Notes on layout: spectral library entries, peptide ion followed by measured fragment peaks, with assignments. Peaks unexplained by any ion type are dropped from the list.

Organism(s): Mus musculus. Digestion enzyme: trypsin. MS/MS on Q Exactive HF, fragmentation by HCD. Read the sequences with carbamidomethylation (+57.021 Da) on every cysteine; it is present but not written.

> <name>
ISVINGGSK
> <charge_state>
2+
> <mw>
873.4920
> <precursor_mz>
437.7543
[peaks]
129.103/0.54 [y1-H2O]
130.087/0.17 [y1-NH3]
147.113/0.26 [y1]
159.113/0.23 [internal SV-CO]
172.072/0.09 [internal NG]
173.129/0.57 [a2]
183.113/0.19 [b2-H2O]
187.108/0.34 [internal SV]
201.124/0.36 [b2]
216.135/0.10 [y2-H2O]
228.135/0.10 [internal IN]
234.145/0.22 [y2]
282.181/0.16 [b3-H2O]
291.167/0.22 [y3]
316.125/0.10 [internal NGGS]
348.188/0.64 [y4]
445.205/0.25 [y5-NH3]
462.231/0.98 [y5]
558.288/0.10 [y6-NH3]
575.316/0.84 [y6]
674.384/0.51 [y7]
743.406/0.11 [y8-H2O]
744.391/0.07 [y8-NH3]
761.417/1.00 [y8]
P(correct): 0.99

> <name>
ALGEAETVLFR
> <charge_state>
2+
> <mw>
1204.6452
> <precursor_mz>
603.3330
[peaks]
120.081/1.00 [imm. F]
157.134/0.64 [a2]
158.092/0.13 [y1-NH3]
175.119/0.50 [y1]
185.129/0.25 [b2]
187.072/0.12 [internal GE]
201.087/0.12 [internal EA]
201.124/0.17 [internal TV]
214.156/0.47 [a3]
224.139/0.27 [b3-H2O]
242.150/0.16 [b3]
322.188/0.21 [y2]
534.341/0.12 [y4]
635.388/0.27 [y5]
764.430/0.13 [y6]
835.468/0.36 [y7]
1021.535/0.42 [y9]
P(correct): 0.99

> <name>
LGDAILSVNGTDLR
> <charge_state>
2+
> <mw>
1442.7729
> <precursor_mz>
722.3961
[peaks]
171.113/0.20 [b2]
175.119/0.30 [y1]
244.093/0.41 [internal GDA]
286.140/0.74 [b3]
288.203/0.92 [y2]
329.182/0.39 [a4]
357.177/0.64 [b4]
652.367/0.35 [b7-H2O]
675.344/0.22 [y6]
774.413/0.23 [y7]
861.444/0.90 [y8]
974.528/1.00 [y9]
P(correct): 0.99

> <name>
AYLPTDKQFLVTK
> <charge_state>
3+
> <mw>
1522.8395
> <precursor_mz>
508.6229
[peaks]
120.081/0.37 [imm. F]
129.103/0.42 [y1-H2O]
130.087/0.21 [y1-NH3]
136.076/1.00 [imm. Y]
147.113/0.32 [y1]
171.113/0.09 [internal PT-CO]
173.129/0.05 [internal VT-CO]
199.108/0.05 [internal PT]
201.124/0.06 [internal VT]
207.113/0.84 [a2]
230.150/0.07 [y2-H2O]
235.108/0.30 [b2]
244.129/0.12 [internal DK]
248.161/0.28 [y2]
314.135/0.05 [internal PTD]
347.229/0.07 [y3]
442.230/0.06 [internal PTDK]
460.314/0.04 [y4]
570.290/0.04 [internal PTDKQ]
588.836/0.10 [y10^2+]
607.382/0.07 [y5]
735.441/0.06 [y6]
863.537/0.05 [y7]
978.563/0.06 [y8]
1079.611/0.08 [y9]
P(correct): 0.99

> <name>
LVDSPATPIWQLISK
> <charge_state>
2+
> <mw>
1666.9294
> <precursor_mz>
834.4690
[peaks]
129.103/0.26 [y1-H2O]
159.092/0.11 [imm. W]
185.165/1.00 [a2]
213.160/0.41 [b2]
234.145/0.24 [y2]
252.134/0.13 [internal PAT-H2O]
270.145/0.25 [internal PAT]
328.187/0.20 [b3]
347.230/0.12 [y3]
428.231/0.14 [internal IWQ]
460.313/0.16 [y4]
525.283/0.29 [internal PIWQ]
588.373/0.12 [y5]
638.368/0.28 [internal PIWQL]
774.452/0.16 [y6]
984.589/0.30 [y8]
P(correct): 0.90